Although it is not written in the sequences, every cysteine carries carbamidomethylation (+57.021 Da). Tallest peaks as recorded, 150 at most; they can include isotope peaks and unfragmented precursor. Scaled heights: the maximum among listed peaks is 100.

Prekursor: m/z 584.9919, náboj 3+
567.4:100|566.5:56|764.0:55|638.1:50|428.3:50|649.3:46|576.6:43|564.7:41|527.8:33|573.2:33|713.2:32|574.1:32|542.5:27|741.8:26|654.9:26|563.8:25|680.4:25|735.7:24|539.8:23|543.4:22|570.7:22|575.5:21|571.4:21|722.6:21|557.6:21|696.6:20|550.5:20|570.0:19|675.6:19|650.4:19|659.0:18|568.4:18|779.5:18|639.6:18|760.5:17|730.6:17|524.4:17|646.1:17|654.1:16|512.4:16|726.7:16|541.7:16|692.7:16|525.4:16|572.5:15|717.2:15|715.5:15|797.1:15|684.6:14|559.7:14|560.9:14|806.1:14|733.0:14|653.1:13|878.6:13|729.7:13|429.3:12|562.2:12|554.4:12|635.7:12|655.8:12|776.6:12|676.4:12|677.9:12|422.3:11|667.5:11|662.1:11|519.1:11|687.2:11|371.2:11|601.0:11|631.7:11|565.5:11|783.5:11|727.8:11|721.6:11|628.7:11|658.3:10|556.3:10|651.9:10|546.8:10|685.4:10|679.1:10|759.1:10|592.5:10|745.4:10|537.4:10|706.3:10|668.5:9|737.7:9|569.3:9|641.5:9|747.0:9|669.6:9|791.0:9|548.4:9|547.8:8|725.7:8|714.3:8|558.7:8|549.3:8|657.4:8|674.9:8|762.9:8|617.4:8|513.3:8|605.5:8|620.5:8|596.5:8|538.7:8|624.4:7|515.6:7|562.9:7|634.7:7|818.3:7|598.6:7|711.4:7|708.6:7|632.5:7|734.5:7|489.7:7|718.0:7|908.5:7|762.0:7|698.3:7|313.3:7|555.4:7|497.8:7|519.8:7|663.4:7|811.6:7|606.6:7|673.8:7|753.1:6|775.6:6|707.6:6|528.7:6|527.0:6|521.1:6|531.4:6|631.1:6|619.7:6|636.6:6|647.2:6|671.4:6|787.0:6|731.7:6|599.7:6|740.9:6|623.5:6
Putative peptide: (+43.01)-VQLLHTQNTSLINTK
Estimated probability: 0.40
Measured neutral mass: 1751.954 Da
Assigned peaks: b9 2+ at 539.8, y12 2+ at 685.4, b12 2+ at 696.6, y7 at 776.6, y14 2+ at 806.1

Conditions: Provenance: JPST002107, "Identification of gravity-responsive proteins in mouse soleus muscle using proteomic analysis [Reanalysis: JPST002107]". The origin of the sample is Mus musculus. Conditions of this sample: strain: C57BL/6J; material: soleus muscle; treatment: hindlimb unloading. Proteins were cut into peptides with trypsin. Run on LTQ Orbitrap Elite. Fragment tolerance: 0.5 m/z.